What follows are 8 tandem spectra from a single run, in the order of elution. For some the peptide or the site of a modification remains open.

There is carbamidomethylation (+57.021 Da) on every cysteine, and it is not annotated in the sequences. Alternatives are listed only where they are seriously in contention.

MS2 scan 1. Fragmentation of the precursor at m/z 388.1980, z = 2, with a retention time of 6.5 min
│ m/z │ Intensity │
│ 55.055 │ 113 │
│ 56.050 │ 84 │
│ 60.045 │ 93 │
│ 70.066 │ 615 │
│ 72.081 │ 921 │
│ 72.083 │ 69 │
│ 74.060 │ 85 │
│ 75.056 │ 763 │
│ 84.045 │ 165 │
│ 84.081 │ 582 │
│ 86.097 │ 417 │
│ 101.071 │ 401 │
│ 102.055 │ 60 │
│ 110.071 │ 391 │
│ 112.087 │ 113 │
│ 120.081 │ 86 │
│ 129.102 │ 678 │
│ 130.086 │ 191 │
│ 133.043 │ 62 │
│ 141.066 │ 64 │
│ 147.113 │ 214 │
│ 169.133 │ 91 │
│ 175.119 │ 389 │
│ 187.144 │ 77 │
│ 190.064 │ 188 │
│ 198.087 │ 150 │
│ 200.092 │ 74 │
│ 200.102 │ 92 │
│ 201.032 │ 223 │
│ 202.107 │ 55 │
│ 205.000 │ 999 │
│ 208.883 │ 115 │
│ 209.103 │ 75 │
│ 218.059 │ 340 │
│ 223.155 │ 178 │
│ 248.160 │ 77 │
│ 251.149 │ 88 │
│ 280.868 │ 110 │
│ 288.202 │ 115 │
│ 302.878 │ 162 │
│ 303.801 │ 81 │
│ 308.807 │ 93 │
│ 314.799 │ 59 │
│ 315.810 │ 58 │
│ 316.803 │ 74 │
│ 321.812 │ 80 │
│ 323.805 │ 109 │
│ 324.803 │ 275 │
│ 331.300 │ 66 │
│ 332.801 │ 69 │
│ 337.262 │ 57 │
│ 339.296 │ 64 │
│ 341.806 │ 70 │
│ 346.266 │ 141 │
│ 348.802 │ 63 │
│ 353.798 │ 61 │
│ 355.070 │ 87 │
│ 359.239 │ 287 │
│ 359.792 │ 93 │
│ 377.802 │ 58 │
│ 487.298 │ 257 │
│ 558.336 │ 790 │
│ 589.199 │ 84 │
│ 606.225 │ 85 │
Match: GCAQALR, 85%
Identified fragments: imm Q-NH3 = 84.045 | imm L/I = 86.097 | imm Q = 101.071 | imm R-NH3 = 112.087 | imm C(cam) = 133.043 | y(1) = 175.119 | a(2) = 190.064 | b(2) = 218.059 | y(2) = 288.202 | y(3) = 359.239 | y(4) = 487.298 | y(5) = 558.336

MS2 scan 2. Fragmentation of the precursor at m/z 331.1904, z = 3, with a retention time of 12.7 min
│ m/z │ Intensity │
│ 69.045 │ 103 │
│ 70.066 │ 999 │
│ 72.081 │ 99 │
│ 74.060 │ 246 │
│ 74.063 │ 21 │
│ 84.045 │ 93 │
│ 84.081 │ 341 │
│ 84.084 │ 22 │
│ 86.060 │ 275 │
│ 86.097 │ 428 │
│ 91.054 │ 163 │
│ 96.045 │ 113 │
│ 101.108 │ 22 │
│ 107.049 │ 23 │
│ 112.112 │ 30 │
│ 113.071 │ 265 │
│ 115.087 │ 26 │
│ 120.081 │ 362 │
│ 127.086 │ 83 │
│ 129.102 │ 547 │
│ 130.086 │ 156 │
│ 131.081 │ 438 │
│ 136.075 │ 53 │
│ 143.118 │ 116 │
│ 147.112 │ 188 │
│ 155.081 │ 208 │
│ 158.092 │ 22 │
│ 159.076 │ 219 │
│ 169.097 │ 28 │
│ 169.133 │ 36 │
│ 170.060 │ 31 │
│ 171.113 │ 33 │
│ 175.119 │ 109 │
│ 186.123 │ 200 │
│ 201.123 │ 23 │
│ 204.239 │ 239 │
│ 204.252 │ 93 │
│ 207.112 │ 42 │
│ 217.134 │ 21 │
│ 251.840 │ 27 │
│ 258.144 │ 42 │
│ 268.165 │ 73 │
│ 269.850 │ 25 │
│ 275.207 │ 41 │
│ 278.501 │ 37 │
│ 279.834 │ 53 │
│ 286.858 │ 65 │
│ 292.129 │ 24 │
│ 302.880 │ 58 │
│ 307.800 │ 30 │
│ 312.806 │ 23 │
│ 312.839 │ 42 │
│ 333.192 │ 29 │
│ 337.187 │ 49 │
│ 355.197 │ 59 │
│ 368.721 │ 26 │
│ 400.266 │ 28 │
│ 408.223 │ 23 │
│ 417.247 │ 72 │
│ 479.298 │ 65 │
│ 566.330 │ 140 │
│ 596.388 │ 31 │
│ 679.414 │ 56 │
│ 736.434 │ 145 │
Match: GTPGLSFGKK, 99%
Identified fragments: imm P = 70.066 | y(1)²⁺ = 74.060 | imm K-NH3 = 84.081 | imm L/I = 86.097 | imm K = 101.108 | imm F = 120.081 | int(PG-CO) = 127.086 | y(1)-H2O = 129.102 | y(1)-NH3 = 130.086 | a(2) = 131.081 | int(GL-CO) = 143.118 | y(1) = 147.112 | int(PG) = 155.081 | b(2) = 159.076 | int(GL) = 171.113 | int(GK) = 186.123 | int(LS) = 201.123 | int(GLS) = 258.144 | int(PGL) = 268.165 | y(2) = 275.207 | y(8)³⁺ = 278.501 | int(SFG) = 292.129 | int(FGK) = 333.192 | int(PGLS) = 355.197 | y(7)²⁺ = 368.721 | b(5)-H2O = 408.223 | y(8)²⁺ = 417.247 | y(4) = 479.298 | y(5) = 566.330 | y(6) = 679.414 | y(7) = 736.434

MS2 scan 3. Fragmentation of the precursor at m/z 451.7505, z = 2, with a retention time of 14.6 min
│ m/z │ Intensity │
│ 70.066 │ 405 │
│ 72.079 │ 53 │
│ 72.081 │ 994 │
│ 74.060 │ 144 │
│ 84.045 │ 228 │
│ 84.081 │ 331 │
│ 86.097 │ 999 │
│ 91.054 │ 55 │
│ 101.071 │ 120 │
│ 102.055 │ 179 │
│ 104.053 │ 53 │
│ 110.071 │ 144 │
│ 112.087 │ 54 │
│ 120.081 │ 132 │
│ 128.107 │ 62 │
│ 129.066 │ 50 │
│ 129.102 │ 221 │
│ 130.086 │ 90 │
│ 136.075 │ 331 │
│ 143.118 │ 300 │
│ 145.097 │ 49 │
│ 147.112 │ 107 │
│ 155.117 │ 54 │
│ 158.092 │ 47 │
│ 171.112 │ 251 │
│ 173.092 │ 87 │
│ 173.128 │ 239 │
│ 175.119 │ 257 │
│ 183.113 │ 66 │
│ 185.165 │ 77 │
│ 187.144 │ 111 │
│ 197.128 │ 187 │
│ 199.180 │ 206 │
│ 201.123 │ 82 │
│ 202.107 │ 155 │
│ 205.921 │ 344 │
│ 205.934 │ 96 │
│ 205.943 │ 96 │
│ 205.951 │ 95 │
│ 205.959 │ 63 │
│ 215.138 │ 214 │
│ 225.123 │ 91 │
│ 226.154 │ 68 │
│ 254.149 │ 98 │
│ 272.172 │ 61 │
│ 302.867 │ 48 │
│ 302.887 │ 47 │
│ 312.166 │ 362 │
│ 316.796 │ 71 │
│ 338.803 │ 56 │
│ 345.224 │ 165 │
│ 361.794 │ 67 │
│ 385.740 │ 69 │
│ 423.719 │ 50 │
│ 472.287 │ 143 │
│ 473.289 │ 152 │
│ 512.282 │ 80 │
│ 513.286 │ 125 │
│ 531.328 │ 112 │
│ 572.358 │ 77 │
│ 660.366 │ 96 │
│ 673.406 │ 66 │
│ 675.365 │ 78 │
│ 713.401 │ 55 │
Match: ELESVGIR, 70%
Identified fragments: imm V = 72.081 | imm E-H2O = 84.045 | imm L/I = 86.097 | a(1) = 102.055 | imm R-NH3 = 112.087 | y(1)-NH3 = 158.092 | y(1) = 175.119 | a(2) = 215.138 | b(2)-H2O = 225.123 | y(3) = 345.224 | y(5) = 531.328 | y(6) = 660.366

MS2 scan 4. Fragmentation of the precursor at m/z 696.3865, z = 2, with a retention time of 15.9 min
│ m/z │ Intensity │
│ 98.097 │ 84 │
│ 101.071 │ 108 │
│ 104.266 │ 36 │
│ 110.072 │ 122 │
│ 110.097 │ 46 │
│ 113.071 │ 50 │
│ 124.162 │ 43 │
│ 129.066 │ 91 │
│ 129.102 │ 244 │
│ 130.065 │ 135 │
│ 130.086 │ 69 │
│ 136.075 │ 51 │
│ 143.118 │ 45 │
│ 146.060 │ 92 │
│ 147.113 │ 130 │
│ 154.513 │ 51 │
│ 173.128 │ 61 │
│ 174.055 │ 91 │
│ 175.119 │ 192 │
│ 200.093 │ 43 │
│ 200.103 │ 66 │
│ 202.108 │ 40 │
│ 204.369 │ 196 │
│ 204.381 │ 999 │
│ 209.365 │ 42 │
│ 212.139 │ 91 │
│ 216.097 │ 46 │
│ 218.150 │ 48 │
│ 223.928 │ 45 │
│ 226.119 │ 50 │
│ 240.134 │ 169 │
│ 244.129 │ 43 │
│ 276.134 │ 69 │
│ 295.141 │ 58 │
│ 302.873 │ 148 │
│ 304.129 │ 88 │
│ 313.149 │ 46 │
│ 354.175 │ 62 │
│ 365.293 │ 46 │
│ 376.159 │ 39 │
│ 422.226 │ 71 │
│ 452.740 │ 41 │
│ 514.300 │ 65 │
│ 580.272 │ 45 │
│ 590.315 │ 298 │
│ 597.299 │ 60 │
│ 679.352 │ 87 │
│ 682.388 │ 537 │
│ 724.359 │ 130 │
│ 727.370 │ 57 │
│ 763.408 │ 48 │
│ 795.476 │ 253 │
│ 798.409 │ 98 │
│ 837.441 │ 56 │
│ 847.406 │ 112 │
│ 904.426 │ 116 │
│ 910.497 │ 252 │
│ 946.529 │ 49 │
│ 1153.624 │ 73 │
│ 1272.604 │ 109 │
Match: no reliable match

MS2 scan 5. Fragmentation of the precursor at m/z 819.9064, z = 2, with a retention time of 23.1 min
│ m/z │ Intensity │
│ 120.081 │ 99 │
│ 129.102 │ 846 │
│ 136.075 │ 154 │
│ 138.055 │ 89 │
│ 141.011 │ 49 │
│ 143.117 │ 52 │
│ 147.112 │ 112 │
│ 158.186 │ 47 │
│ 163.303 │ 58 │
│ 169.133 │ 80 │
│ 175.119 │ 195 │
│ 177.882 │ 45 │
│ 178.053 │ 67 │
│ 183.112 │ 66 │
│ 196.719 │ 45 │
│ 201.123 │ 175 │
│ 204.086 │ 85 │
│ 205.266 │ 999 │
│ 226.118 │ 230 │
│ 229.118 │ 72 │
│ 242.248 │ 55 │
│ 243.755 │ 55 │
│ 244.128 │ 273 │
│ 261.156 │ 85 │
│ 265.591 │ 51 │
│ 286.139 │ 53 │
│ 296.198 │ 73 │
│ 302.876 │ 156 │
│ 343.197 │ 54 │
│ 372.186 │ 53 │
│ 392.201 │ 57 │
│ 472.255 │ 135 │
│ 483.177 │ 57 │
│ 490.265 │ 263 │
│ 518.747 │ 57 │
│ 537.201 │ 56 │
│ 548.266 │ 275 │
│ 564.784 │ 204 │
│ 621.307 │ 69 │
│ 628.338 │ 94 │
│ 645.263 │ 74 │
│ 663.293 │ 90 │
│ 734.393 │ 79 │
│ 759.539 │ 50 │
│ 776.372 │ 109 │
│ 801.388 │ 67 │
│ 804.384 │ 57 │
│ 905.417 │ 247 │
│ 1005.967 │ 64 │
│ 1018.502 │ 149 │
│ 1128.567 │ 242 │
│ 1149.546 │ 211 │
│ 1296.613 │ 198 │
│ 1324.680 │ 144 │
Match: VDKFMIELDGTENK, 99%
Identified fragments: imm F = 120.081 | y(1)-H2O = 129.102 | y(1) = 147.112 | y(2)-NH3 = 244.128 | y(2) = 261.156 | int(LDG) = 286.139 | b(3) = 343.197 | y(3)-H2O = 372.186 | int(FMI) = 392.201 | b(4)-H2O = 472.255 | b(4) = 490.265 | y(5) = 548.266 | b(5) = 621.307 | y(6) = 663.293 | b(6) = 734.393 | y(7) = 776.372 | y(8) = 905.417 | y(9) = 1018.502 | y(10) = 1149.546 | y(11) = 1296.613

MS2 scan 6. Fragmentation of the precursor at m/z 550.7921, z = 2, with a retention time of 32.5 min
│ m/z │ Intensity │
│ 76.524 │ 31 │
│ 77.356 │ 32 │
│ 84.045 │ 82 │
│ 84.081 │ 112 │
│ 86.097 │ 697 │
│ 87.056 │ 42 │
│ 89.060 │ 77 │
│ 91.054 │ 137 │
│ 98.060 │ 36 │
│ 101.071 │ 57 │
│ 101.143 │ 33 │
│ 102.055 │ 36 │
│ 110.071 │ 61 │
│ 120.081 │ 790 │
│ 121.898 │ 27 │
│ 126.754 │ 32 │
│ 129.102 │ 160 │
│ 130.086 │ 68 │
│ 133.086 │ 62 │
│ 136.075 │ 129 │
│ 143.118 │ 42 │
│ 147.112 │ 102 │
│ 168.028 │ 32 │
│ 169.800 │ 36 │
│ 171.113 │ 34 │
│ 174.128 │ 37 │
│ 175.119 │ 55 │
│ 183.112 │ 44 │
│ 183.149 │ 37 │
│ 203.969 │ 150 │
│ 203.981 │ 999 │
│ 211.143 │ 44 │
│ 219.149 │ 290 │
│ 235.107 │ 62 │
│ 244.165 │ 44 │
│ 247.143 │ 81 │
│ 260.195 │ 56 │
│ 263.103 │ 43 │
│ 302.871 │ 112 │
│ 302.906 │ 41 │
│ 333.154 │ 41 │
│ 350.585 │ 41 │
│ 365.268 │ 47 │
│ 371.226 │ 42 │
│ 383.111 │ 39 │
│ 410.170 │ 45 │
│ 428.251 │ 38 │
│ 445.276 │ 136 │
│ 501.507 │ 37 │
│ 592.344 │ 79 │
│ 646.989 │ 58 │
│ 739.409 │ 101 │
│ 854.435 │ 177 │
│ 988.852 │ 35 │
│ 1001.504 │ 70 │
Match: VFDFFGQIK, 99%
Identified fragments: imm Q-NH3 = 84.045 | imm K-NH3 = 84.081 | imm L/I = 86.097 | imm Q = 101.071 | imm F = 120.081 | y(1)-H2O = 129.102 | y(1)-NH3 = 130.086 | y(1) = 147.112 | a(2) = 219.149 | int(FD-CO) = 235.107 | b(2) = 247.143 | y(2) = 260.195 | int(FD) = 263.103 | int(FGQ) = 333.154 | y(3)-NH3 = 371.226 | int(FDF) = 410.170 | y(4)-NH3 = 428.251 | y(4) = 445.276 | y(5) = 592.344 | y(6) = 739.409 | y(7) = 854.435 | y(8) = 1001.504

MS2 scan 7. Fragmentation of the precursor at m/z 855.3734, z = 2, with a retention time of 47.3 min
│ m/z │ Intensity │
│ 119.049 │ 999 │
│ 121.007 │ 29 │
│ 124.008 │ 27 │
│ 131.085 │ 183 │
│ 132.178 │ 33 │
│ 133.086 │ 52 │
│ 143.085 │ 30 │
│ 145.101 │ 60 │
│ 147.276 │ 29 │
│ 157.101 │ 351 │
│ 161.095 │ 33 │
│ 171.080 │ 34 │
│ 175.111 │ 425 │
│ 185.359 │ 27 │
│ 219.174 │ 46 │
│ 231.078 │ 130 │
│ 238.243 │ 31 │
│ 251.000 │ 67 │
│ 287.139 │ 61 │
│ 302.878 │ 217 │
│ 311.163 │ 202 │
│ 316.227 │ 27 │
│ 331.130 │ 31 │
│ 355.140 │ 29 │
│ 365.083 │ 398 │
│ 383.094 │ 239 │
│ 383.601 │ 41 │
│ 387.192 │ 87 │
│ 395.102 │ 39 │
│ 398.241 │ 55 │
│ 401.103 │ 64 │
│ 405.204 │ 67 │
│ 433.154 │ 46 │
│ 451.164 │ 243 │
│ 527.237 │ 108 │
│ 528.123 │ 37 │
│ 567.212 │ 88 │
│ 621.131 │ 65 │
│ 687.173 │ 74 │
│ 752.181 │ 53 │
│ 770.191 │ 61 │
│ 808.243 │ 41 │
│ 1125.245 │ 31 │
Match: no reliable match

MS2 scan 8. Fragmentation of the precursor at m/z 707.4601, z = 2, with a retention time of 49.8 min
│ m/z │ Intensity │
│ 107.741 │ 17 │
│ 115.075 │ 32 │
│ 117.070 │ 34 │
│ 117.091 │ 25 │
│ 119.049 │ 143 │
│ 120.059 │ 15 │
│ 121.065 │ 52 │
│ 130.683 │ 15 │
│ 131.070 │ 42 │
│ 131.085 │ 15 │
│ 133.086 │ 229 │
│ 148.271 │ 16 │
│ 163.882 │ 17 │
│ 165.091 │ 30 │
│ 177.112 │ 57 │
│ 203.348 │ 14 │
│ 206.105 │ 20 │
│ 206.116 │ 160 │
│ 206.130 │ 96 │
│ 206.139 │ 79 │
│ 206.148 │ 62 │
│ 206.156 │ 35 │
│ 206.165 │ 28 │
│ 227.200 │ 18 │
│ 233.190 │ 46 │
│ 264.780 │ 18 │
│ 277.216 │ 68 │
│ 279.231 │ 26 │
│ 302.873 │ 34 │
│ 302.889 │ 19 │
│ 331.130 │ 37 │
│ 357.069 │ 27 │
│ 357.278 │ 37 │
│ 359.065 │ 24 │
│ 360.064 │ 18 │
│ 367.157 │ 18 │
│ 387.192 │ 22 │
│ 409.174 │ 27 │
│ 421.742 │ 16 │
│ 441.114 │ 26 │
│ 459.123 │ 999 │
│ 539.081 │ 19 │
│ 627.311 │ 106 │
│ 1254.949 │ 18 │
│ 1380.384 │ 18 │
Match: unassigned

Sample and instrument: Derived from Mus musculus. Sample conditions: genotype: wild type; treatment: IgG control pull-down. Proteins were subjected to digestion with trypsin. Fragmentation: HCD; instrument: Q Exactive.